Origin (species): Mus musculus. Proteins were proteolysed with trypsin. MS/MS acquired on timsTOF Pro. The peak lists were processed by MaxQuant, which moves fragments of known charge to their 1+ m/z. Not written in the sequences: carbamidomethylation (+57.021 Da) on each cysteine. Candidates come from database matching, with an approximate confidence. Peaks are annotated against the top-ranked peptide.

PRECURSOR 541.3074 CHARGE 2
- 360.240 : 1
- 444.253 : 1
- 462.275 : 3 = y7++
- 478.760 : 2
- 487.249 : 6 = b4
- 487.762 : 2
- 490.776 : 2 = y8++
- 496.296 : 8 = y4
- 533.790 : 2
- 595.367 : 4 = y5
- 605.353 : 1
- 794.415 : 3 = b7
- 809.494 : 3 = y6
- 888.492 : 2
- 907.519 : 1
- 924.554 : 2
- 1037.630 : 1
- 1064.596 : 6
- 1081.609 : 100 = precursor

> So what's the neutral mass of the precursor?
Neutral mass = 2 × (m/z − 1.00728) = 1080.600 Da.

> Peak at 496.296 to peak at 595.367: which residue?
Peak-to-peak difference 99.071; matches valine (V), residue mass 99.068.

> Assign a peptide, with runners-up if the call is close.
1. TGNK[hydroxyisobutyryl]VHAIR | probable

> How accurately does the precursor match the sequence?
Error -3.5 ppm vs. calculated m/z 541.3093.